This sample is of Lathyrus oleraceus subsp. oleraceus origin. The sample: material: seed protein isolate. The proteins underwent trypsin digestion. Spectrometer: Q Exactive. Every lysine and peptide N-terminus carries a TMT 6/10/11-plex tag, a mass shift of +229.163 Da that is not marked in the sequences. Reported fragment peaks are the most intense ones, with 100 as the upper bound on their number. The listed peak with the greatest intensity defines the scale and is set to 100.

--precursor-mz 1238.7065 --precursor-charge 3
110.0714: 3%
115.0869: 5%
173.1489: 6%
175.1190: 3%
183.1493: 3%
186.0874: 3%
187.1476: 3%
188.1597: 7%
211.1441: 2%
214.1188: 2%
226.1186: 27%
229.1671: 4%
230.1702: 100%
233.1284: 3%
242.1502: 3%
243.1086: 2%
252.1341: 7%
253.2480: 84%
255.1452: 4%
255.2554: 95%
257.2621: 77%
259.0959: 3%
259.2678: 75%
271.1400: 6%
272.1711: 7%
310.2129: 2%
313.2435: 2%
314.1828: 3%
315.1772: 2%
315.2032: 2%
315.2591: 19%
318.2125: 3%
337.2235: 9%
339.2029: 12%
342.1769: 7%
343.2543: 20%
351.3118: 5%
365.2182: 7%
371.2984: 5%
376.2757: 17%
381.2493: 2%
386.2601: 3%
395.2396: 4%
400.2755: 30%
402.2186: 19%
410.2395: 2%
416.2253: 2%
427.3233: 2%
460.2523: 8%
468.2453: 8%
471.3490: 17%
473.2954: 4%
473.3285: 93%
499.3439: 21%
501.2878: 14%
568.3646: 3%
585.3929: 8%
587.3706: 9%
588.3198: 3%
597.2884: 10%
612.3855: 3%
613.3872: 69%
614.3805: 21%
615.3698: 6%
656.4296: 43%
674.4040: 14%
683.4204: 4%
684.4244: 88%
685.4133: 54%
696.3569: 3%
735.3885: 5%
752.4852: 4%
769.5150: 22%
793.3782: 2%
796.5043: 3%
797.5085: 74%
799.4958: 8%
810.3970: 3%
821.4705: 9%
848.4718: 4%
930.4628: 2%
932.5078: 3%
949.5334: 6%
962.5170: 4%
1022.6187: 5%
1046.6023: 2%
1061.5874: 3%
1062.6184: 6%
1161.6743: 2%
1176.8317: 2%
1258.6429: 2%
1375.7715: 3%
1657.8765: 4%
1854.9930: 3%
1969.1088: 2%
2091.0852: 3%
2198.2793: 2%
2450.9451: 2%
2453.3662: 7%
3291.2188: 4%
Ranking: {"IGVNAIPQIEEVNIFKDDVVIQFSNPK": "99%"}
Molecular formula: C162[13C]12H280N37[15N]3O48; Theoretical neutral mass: 3713.1012 Da; Explained intensity: 52%; Bond coverage: 16 of 26; Protein: Nascent polypeptide-associated complex subunit beta (KIW84_074232, A0A9D4ZXR2); Protein positions: 72-98; Precursor neutral mass: 3713.098 Da; Stretches of unproven order: P7-Q8, I9-D17, D18-V19
Fragment assignments: [(230.1702, "tag ion"), (271.1400, "int. GVN"), (315.2591, "a_1"), (339.2029, "int. IPQ"), (342.1769, "int. GVNA"), (343.2543, "b_1"), (376.2757, "y_1"), (400.2755, "b_2"), (410.2395, "int. AIPQ"), (468.2453, "int. PQIE"), (471.3490, "a_3"), (473.3285, "y_2"), (499.3439, "b_3"), (585.3929, "a_4"), (587.3706, "y_3"), (588.3198, "int. KDD"), (597.2884, "int. PQIEE"), (613.3872, "b_4"), (656.4296, "a_5"), (674.4040, "y_4"), (684.4244, "b_5"), (696.3569, "int. PQIEEV"), (735.3885, "int. FKDD"), (769.5150, "a_6"), (797.5085, "b_6"), (821.4705, "y_5"), (932.5078, "y_6-NH3"), (949.5334, "y_6"), (1022.6187, "b_8"), (1062.6184, "y_7"), (1161.6743, "y_8"), (1375.7715, "y_10")]